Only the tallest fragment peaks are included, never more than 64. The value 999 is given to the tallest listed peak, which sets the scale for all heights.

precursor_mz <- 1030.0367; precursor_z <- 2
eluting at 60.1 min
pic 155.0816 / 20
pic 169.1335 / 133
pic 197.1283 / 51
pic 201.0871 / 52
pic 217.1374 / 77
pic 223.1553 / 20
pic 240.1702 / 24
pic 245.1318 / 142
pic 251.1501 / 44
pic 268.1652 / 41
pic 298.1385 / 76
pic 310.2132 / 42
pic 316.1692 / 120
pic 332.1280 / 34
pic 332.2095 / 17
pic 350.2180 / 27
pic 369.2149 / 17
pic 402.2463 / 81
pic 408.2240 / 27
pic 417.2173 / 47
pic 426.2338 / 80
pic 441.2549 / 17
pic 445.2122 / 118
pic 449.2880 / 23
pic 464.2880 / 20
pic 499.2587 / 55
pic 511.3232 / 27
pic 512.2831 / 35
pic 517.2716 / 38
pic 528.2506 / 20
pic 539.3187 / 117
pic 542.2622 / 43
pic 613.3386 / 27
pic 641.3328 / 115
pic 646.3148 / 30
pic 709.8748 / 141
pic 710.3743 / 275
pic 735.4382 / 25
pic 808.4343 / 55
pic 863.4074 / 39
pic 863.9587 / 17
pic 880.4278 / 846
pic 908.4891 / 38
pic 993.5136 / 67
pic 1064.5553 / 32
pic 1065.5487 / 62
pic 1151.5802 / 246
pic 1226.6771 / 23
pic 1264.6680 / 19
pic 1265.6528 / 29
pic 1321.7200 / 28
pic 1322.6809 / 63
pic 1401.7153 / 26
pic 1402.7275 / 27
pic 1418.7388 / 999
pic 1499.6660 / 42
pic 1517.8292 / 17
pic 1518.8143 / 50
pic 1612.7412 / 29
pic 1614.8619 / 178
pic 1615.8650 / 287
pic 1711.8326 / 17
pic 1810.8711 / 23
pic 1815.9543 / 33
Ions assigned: {"y3": 402.2463, "y4": 517.2716, "y5": 646.3148, "y7": 880.4278, "y8": 993.5136, "y9": 1064.5553, "y10": 1151.5802, "y11": 1264.6680, "y13": 1418.7388, "y13^2+": 709.8748, "y15": 1614.8619, "b2": 245.1318, "b3": 316.1692, "b4": 445.2122, "b5": 542.2622, "b6": 641.3328, "b9": 908.4891, "y4-H2O": 499.2587, "y7-NH3": 863.4074, "y13-NH3": 1401.7153, "a2": 217.1374, "a4": 417.2173, "a6": 613.3386, "int. PG": 155.0816, "int. PV-CO": 169.1335, "int. PV": 197.1283, "int. AE": 201.0871, "int. PGI": 268.1652, "int. AEP": 298.1385, "int. MAE": 332.1280, "int. SAIP": 369.2149, "int. PGISA": 426.2338, "int. PVPGI": 464.2880, "int. PGISAI": 539.3187, "y13-NH3 iso1": 1402.7275, "y15 iso1": 1615.8650}
Candidates, best first: {"LMAEPVPGISAIPHEDNLR": "99%"}
Modifications: none
Calculated monoisotopic mass: 2058.0568 Da
Backbone bonds with an ion: 13 of 18
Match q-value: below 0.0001
Protein: E2 ubiquitin-conjugating enzyme (SMACR_05013, A0A8S9A2P7)
Measured neutral mass: 2058.059 Da
Order not shown by the fragments: L1-M2, P7-G8, P13-H14, N17-R19

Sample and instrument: Source organism: Sordaria macrospora. Conditions of this sample: strain: R19027 (wild type); genotype: wild type; genome: PRJNA391581; material: mycelium; time: 7 days; medium: BMM liquid medium; method: trypsin digestion, pH 8. Proteins were cut into peptides with trypsin.